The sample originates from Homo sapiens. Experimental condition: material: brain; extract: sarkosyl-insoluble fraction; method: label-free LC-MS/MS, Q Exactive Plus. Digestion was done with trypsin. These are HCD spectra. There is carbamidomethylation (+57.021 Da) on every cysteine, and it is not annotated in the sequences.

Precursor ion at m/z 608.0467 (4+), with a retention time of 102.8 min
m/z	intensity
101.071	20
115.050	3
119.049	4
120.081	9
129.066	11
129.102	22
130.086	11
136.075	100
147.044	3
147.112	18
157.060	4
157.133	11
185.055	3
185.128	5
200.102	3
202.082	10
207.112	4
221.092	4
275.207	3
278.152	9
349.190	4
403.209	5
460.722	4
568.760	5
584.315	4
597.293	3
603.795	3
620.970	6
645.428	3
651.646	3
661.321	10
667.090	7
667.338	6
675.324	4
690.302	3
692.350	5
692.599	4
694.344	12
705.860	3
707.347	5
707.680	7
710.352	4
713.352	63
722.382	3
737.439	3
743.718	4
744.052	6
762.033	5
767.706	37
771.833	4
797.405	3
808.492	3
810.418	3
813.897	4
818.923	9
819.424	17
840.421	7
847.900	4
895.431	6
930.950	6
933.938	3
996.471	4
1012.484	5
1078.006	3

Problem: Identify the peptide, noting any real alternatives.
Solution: GAYGVVRLAYNESEDRHYAMK
Confidence: 0.99

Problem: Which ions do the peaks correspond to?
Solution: {"a2": 101.071, "b2": 129.066, "y1-H2O": 129.102, "y1-NH3": 130.086, "immonium Y": 136.075, "y1": 147.112, "internal LA-CO": 157.133, "internal LA": 185.128, "internal YG": 221.092, "y2": 278.152, "y3": 349.190, "y6++": 403.209, "y7++": 460.722, "y9++": 568.760, "prec-NH3++++": 603.795, "y16+++": 661.321, "y11++": 690.302, "y18+++": 713.352, "y19+++": 767.706, "y12++": 771.833}

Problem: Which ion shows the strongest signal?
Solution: What appears at m/z 136.075 is immonium Y, namely the immonium ion of tyrosine.

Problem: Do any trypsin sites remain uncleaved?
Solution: Cleavage was missed after R7 and R16, for a total of 2.